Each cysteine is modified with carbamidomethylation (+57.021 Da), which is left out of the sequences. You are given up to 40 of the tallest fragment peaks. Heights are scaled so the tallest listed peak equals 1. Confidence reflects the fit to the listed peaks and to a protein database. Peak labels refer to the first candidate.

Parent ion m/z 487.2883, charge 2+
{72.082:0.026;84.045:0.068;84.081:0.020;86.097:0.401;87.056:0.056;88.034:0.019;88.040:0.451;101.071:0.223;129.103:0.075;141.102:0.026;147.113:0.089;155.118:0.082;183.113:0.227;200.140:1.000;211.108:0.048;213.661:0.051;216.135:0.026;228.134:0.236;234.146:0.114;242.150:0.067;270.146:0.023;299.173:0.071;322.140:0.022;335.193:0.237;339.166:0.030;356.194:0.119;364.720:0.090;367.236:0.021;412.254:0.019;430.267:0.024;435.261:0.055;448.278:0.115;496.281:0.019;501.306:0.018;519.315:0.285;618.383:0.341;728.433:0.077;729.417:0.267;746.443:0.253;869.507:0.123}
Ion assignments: {"imm V": 72.082, "imm Q-NH3": 84.045, "imm K-NH3": 84.081, "imm L/I": 86.097, "a1": 87.056, "imm Q": 101.071, "y1-H2O": 129.103, "y1": 147.113, "a2": 200.140, "b2-NH3": 211.108, "y2-H2O": 216.135, "b2": 228.134, "y2": 234.146, "internal LQ": 242.150, "internal QVA": 299.173, "y3": 335.193, "b3-NH3": 339.166, "b3": 356.194, "y7-H2O^2": 364.720, "internal LQVA": 412.254, "y8^2": 430.267, "y4": 448.278, "y5-H2O": 501.306, "y5": 519.315, "y6": 618.383, "y7-H2O": 728.433, "y7-NH3": 729.417, "y7": 746.443}
Assignment: NLQVALTSK
Probability correct: 0.99
Other candidates: none found
Chemical formula: C42H76N12O14
Theoretical neutral mass: 972.5604 Da
Backbone bonds with an ion: 8 of 8
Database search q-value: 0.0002
Protein match: Collagen alpha-3(VI) chain (COL6A3, P12111)
Organism: Homo sapiens

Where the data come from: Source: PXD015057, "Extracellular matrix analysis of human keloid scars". Organism(s): Homo sapiens. Sample conditions: material: dermis (de-epithelialized skin); extract: 0.5 M sodium chloride (loosely bound ECM fraction). Digestion protease: trypsin. Instrument used: Q Exactive.